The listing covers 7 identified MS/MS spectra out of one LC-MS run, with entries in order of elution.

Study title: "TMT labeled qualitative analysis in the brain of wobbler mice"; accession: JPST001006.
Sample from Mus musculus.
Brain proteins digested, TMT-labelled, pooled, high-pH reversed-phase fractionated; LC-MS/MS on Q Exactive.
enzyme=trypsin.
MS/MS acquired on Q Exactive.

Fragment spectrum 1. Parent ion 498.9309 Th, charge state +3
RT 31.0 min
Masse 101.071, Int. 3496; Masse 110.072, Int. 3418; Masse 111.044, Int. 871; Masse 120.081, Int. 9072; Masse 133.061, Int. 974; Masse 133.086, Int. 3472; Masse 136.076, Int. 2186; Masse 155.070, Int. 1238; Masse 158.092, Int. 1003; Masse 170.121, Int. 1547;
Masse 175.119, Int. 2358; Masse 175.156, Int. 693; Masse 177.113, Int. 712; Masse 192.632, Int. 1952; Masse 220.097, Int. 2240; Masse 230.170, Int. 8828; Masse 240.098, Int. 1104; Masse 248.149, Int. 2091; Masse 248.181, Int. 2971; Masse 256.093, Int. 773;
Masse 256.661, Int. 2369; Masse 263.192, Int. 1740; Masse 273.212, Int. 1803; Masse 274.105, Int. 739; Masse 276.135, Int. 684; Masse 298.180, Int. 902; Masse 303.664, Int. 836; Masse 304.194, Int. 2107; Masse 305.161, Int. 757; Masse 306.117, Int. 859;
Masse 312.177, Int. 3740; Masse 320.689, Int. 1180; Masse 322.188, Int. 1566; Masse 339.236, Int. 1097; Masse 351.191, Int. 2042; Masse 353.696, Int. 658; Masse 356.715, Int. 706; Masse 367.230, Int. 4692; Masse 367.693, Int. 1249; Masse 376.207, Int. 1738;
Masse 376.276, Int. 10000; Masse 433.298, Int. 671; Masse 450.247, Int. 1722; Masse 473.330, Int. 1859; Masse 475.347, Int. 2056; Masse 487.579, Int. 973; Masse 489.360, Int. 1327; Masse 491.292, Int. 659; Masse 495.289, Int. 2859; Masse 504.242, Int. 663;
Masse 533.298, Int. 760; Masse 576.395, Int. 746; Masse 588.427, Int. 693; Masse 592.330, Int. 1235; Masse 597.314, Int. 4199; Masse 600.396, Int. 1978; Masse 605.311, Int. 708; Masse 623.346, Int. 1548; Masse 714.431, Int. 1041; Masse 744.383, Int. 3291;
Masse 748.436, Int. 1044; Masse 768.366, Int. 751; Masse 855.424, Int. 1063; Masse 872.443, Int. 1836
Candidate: (tmt)-HQQQFFQFR (confidence 0.99)
Bonds covered: 8 of 8; Protein: Beta-galactosidase (lacZ, P00722); Organism: Escherichia coli; Precursor neutral mass: 1493.771 Da
Assignments: {"175.119": "y1", "322.188": "y2", "450.247": "y3", "597.314": "y4", "744.383": "y5", "872.443": "y6", "367.230": "b1", "495.289": "b2", "248.149": "b2++", "623.346": "b3", "312.177": "b3++", "376.207": "b4++", "158.092": "y1-NH3", "305.161": "y2-NH3", "855.424": "y6-NH3", "303.664": "b3-NH3++", "367.693": "b4-NH3++", "339.236": "a1", "101.071": "immonium Q", "110.072": "immonium H", "120.081": "immonium F", "230.170": "cleaved tag"}

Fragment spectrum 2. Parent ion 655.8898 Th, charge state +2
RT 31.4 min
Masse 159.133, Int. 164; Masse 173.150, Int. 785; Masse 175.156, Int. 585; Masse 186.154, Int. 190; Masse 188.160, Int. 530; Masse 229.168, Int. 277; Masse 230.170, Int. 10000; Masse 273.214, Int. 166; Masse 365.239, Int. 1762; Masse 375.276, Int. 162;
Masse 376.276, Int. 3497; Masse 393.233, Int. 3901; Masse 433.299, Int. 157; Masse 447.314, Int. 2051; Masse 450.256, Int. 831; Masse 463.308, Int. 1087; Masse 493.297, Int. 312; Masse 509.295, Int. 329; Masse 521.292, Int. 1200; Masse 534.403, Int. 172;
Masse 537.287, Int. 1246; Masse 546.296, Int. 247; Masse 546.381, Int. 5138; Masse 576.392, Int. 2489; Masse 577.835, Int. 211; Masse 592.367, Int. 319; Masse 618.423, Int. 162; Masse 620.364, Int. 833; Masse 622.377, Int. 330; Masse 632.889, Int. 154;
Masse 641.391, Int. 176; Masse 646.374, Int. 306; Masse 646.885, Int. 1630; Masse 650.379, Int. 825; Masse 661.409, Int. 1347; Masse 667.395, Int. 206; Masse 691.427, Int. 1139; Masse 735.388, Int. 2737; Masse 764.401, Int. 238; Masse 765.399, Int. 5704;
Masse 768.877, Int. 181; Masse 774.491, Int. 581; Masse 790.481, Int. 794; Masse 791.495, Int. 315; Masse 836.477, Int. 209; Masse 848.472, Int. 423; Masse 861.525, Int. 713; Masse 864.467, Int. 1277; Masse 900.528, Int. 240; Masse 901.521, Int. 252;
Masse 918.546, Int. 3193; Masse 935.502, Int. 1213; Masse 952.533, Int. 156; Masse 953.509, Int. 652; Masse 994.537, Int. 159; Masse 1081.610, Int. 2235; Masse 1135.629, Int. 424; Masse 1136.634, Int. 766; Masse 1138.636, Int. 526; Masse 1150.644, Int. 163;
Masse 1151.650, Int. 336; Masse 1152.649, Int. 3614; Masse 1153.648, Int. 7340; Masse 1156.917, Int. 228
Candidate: (tmt)-YGSLDVAK(tmt) (confidence 0.99)
Bonds covered: 7 of 7; Protein: Ankyrin-2 (Ank2, Q8C8R3); Organism: Mus musculus; Precursor neutral mass: 1309.765 Da
Assignments: {"376.276": "y1", "447.314": "y2", "546.381": "y3", "661.409": "y4", "774.491": "y5", "861.525": "y6", "918.546": "y7", "393.233": "b1", "450.256": "b2", "537.287": "b3", "765.399": "b5", "864.467": "b6", "935.502": "b7", "900.528": "y7-H2O", "901.521": "y7-NH3", "365.239": "a1", "509.295": "a3", "836.477": "a6", "646.885": "precursor-H2O++", "230.170": "cleaved tag"}

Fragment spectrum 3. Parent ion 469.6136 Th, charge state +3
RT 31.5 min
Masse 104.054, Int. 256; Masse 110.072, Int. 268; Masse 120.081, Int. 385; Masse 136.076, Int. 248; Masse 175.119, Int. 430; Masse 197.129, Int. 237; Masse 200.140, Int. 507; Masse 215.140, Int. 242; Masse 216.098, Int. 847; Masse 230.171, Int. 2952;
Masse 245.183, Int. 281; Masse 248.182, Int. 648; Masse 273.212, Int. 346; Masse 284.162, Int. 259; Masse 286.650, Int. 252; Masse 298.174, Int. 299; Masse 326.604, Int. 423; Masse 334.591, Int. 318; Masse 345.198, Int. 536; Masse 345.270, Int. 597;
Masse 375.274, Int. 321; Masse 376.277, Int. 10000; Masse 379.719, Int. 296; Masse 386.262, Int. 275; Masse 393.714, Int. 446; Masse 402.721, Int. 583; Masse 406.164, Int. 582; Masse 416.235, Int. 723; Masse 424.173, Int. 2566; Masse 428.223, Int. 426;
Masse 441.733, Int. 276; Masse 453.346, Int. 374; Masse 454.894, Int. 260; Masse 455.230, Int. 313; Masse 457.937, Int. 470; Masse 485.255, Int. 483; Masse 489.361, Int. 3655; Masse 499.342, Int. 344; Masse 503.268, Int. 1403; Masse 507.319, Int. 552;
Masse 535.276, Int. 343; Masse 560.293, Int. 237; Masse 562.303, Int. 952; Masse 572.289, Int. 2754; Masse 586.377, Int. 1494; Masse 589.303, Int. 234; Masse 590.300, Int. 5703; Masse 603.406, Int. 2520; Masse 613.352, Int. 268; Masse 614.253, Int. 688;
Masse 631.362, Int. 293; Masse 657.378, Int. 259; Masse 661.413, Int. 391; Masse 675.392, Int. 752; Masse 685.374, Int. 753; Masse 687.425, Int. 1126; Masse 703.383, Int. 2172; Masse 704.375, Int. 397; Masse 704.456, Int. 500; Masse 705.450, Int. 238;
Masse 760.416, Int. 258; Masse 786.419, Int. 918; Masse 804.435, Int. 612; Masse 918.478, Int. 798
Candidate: (tmt)-DASSLTNLK(tmt) (confidence 0.99)
Bonds covered: 8 of 8; Protein: Phospholipid phosphatase-related protein type 4 (Plppr4, Q7TME0); Organism: Mus musculus; Precursor neutral mass: 1405.819 Da
Assignments: {"376.277": "y1", "489.361": "y2", "245.183": "y2++", "603.406": "y3", "704.456": "y4", "345.198": "b1", "416.235": "b2", "503.268": "b3", "590.300": "b4", "703.383": "b5", "804.435": "b6", "918.478": "b7", "586.377": "y3-NH3", "687.425": "y4-NH3", "485.255": "b3-H2O", "572.289": "b4-H2O", "685.374": "b5-H2O", "786.419": "b6-H2O", "562.303": "a4", "675.392": "a5", "197.129": "LT-H2O internal", "215.140": "LT internal", "216.098": "TN internal", "230.171": "cleaved tag"}

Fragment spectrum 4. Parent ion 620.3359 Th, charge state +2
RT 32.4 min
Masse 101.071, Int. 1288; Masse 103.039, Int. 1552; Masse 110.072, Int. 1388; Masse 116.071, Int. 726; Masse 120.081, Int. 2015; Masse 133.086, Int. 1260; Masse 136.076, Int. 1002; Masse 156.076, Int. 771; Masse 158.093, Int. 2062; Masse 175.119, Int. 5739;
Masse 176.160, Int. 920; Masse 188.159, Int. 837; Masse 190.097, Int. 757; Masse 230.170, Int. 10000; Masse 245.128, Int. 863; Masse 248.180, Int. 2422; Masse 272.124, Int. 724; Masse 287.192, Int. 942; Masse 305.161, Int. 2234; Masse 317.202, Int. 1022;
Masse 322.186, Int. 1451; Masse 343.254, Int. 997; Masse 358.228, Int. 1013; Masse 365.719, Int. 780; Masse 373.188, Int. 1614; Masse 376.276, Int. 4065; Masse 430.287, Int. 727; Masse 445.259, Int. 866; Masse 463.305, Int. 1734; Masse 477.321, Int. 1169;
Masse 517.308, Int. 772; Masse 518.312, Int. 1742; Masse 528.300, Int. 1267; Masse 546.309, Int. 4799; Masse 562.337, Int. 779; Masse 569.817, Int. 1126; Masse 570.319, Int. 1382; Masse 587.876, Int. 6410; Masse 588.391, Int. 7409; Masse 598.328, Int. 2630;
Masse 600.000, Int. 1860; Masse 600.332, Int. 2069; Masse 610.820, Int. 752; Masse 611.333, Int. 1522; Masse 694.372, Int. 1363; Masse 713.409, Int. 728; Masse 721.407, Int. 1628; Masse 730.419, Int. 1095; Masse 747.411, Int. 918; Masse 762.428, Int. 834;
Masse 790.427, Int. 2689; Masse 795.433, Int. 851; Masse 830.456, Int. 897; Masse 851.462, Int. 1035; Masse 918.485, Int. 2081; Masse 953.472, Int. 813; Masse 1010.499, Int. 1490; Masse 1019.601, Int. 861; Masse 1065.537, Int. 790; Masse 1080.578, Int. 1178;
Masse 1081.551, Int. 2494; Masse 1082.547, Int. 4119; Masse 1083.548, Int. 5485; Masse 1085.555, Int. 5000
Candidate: (tmt)-GASTPFQFR (confidence 0.99)
Bonds covered: 7 of 8; Protein: Tax1-binding protein 1 homolog (Tax1bp1, Q3UKC1); Organism: Mus musculus; Precursor neutral mass: 1238.657 Da
Assignments: {"175.119": "y1", "322.186": "y2", "694.372": "y5", "953.472": "y8", "287.192": "b1", "358.228": "b2", "445.259": "b3", "546.309": "b4", "790.427": "b6", "918.485": "b7", "1065.537": "b8", "158.093": "y1-NH3", "305.161": "y2-NH3", "528.300": "b4-H2O", "518.312": "a4", "762.428": "a6", "611.333": "precursor-H2O++", "373.188": "PFQ internal", "101.071": "immonium Q", "120.081": "immonium F", "230.170": "cleaved tag"}

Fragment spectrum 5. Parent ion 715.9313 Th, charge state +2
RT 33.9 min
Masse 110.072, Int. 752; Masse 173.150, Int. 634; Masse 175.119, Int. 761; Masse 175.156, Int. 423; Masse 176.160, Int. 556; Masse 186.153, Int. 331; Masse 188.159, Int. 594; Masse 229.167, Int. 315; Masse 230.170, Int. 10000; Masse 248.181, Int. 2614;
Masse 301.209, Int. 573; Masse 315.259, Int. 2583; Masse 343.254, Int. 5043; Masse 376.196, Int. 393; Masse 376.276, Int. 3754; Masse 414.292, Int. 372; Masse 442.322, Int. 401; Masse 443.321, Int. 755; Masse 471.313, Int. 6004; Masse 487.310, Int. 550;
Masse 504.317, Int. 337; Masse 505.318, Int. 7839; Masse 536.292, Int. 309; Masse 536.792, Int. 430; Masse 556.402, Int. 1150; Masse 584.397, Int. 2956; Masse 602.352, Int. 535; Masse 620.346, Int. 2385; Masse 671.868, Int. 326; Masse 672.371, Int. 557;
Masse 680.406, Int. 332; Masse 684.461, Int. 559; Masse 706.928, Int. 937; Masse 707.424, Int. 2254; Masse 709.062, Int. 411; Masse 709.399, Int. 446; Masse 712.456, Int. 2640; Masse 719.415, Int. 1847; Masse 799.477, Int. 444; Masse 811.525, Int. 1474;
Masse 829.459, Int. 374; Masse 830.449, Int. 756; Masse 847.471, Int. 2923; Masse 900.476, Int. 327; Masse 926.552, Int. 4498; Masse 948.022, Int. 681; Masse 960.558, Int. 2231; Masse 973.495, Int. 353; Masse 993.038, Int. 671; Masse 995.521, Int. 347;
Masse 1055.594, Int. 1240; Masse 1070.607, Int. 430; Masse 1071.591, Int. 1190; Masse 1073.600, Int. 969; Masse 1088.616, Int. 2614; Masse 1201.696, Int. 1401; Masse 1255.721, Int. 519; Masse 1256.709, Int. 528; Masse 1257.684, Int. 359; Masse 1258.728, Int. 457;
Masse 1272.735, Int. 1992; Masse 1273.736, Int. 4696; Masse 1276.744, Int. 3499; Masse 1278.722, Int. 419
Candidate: (tmt)-LQIQVDEK(tmt) (confidence 0.99)
Bonds covered: 7 of 7; Protein: Iron-sulfur cluster assembly enzyme ISCU (Iscu, Q9D7P6); Organism: Mus musculus; Precursor neutral mass: 1429.848 Da
Assignments: {"376.276": "y1", "505.318": "y2", "620.346": "y3", "719.415": "y4", "847.471": "y5", "960.558": "y6", "1088.616": "y7", "343.254": "b1", "471.313": "b2", "584.397": "b3", "712.456": "b4", "811.525": "b5", "926.552": "b6", "1055.594": "b7", "487.310": "y2-H2O", "829.459": "y5-H2O", "830.449": "y5-NH3", "1070.607": "y7-H2O", "1071.591": "y7-NH3", "315.259": "a1", "443.321": "a2", "556.402": "a3", "684.461": "a4", "706.928": "precursor-H2O++", "707.424": "precursor-NH3++", "230.170": "cleaved tag"}

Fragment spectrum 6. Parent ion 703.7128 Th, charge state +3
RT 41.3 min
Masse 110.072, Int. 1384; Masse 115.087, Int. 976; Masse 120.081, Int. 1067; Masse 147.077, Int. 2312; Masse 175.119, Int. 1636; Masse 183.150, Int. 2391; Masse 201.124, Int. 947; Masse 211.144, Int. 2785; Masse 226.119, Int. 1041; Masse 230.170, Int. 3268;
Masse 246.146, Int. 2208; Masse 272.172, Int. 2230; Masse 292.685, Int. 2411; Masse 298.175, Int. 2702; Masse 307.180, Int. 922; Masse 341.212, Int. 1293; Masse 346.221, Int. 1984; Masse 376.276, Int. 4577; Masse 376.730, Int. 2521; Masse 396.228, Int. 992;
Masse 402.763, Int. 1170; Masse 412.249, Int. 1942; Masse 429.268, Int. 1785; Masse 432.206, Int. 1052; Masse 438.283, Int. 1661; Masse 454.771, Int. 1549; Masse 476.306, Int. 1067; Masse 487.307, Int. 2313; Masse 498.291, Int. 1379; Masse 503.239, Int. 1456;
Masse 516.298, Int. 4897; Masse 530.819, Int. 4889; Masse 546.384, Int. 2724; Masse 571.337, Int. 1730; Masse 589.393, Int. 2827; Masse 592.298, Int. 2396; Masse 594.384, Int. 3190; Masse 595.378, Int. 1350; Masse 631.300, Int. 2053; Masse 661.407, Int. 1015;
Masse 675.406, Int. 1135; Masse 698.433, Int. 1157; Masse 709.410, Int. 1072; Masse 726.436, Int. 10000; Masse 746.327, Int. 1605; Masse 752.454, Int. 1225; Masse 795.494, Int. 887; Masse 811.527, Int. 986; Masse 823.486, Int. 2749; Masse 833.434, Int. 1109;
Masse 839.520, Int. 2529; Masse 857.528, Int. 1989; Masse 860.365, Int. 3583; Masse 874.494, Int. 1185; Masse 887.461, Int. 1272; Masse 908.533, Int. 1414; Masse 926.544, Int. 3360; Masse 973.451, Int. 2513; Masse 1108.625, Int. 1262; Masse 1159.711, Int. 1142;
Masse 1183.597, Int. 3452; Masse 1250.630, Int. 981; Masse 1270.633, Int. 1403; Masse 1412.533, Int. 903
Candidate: (tmt)-QASPLISPLLNDQAC(cam)PR (confidence 0.99)
Bonds covered: 13 of 16; Protein: FERM, ARHGEF and pleckstrin domain-containing protein 1 (Farp1, F8VPU2); Organism: Mus musculus; Precursor neutral mass: 2108.117 Da
Assignments: {"175.119": "y1", "272.172": "y2", "432.206": "y3", "503.239": "y4", "631.300": "y5", "746.327": "y6", "860.365": "y7", "973.451": "y8", "1183.597": "y10", "592.298": "y10++", "1270.633": "y11", "429.268": "b2", "516.298": "b3", "726.436": "b5", "839.520": "b6", "926.544": "b7", "498.291": "b3-H2O", "709.410": "b5-NH3", "908.533": "b7-H2O", "811.527": "a6", "298.175": "SPL internal", "230.170": "cleaved tag"}

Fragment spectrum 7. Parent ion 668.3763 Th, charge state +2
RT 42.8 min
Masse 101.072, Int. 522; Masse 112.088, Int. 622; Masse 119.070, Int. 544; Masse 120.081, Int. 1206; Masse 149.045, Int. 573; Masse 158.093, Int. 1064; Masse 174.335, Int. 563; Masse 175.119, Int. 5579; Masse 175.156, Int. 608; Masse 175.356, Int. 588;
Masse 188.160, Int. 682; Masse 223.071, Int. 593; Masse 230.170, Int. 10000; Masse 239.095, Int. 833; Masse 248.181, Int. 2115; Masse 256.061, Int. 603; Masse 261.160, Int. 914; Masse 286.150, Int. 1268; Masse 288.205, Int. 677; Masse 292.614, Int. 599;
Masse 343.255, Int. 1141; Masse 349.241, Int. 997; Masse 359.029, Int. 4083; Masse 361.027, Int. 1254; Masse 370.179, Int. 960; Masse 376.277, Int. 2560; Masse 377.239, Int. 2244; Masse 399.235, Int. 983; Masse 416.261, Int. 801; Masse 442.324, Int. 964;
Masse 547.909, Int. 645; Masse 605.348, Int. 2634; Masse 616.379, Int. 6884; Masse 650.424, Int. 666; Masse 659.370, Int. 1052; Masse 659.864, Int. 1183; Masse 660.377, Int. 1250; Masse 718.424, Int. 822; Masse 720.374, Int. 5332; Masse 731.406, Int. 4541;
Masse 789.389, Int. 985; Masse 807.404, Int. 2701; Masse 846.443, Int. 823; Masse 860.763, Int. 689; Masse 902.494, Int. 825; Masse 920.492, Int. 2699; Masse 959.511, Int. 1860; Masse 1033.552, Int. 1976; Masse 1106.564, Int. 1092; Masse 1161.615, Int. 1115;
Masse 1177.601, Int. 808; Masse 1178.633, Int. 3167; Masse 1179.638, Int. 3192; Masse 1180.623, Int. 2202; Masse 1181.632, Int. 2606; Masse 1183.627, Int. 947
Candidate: (tmt)-FLDDSILQR (confidence 0.99)
Bonds covered: 7 of 8; Protein: Sacsin (Sacs, Q9JLC8); Organism: Mus musculus; Precursor neutral mass: 1334.738 Da
Assignments: {"175.119": "y1", "416.261": "y3", "616.379": "y5", "731.406": "y6", "846.443": "y7", "959.511": "y8", "377.239": "b1", "605.348": "b3", "720.374": "b4", "807.404": "b5", "920.492": "b6", "158.093": "y1-NH3", "286.150": "y2-NH3", "399.235": "y3-NH3", "789.389": "b5-H2O", "902.494": "b6-H2O", "349.241": "a1", "659.370": "precursor-H2O++", "659.864": "precursor-NH3++", "101.072": "immonium Q", "112.088": "immonium R-NH3", "120.081": "immonium F", "230.170": "cleaved tag"}